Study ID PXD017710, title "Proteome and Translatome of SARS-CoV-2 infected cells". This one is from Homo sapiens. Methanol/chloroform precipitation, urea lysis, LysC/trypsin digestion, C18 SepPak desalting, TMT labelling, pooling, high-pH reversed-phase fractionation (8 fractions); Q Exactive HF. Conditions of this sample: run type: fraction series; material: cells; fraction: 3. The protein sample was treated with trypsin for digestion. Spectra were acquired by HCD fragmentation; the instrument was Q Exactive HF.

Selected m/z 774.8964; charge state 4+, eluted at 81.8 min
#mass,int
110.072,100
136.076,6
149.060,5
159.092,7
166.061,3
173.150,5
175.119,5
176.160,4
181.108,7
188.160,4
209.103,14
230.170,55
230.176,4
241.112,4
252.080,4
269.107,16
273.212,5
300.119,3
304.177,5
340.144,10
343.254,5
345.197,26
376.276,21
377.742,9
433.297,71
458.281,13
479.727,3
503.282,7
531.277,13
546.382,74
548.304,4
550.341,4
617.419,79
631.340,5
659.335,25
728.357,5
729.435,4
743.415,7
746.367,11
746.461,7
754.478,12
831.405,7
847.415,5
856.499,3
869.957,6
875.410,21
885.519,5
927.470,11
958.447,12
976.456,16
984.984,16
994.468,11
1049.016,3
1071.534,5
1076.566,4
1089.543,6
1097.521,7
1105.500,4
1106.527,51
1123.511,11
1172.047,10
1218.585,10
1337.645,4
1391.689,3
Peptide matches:
* [TMT6plex]-DWQSETIEYK[TMT6plex]DDQDMHALGK[TMT6plex]: very strong, 99%
Modified residues: a TMT 6/10/11-plex tag on the N-terminus, a TMT 6/10/11-plex tag on K10 and a TMT 6/10/11-plex tag on K20; Calculated mass: 3095.5479 Da; Explained intensity: 84%; Backbone bonds with an ion: 18 of 19; Protein: Cordon-bleu protein-like 1 (COBLL1, Q53SF7); Protein positions: 747-766; Protein's organism: Homo sapiens; Neutral mass: 3095.556 Da; Residues the ladder does not order: Y9-K10
Peak assignments: imm(H) (110.072), y4 (617.419), y3 (546.382), y2 (433.297), cleaved tag (230.170), b14^2 (1106.527), b1 (345.197), b3 (659.335), b5 (875.410), y1 (376.276), b6 (976.456), b12^2 (984.984), internal MH (269.107), internal HA (209.103), b2 (531.277), y5 (754.478), b6-H2O (958.447), b4 (746.367), b11^2 (927.470), b8 (1218.585), b15^2 (1172.047), internal MHA (340.144), y5^2 (377.742), imm(W) (159.092), a2 (503.282), b14-H2O^2 (1097.521), internal HA-CO (181.108), b7 (1089.543), b10^2 (869.957), imm(Y) (136.076), a5 (847.415), a3 (631.340), b4-H2O (728.357), y6 (885.519), b7-H2O (1071.534), internal MH-CO (241.112), b13^2 (1049.016)